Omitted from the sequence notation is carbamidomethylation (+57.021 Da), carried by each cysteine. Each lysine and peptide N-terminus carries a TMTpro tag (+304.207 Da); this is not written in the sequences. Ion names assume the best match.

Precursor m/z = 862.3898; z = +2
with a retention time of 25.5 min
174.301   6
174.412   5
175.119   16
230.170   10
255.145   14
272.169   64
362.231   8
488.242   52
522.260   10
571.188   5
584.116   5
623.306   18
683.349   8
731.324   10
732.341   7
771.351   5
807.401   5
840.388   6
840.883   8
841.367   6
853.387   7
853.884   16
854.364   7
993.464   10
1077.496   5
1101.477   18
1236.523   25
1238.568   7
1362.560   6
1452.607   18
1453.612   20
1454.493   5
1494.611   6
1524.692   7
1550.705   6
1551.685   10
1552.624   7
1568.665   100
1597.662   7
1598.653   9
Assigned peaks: 175.119 is y1, 255.145 is y2-NH3, 272.169 is y2, 362.231 is b1, 488.242 is y4, 522.260 is b2, 623.306 is b3, 731.324 is y7, 807.401 is b5, 853.387 is precursor-H2O++, 853.884 is precursor-NH3++, 993.464 is b7, 1101.477 is y11, 1236.523 is b10, 1362.560 is y13, 1452.607 is b12, 1453.612 is b12 13C
Leading candidate: GCTPSGEGADSEPR
How sure: firm
PTMs: only the fixed ones
Calculated monoisotopic mass: 1722.7804 Da
Precursor error: -8.9 ppm
Backbone bonds with an ion: 8 of 13
Species: Homo sapiens
Neutral mass: 1722.765 Da
Order taken from the database: P4-S5, G6-E7, G8-D10, S11-E12

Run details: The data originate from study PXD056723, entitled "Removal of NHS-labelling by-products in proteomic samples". Organisms in this study: Homo sapiens and Bos taurus. Conditions of this sample: strain: Expi293; material: cell line tryptic peptides; treatment: Tris quench. For digestion, trypsin was used. Mass spectrometer: Orbitrap Ascend. Fragmentation method: HCD.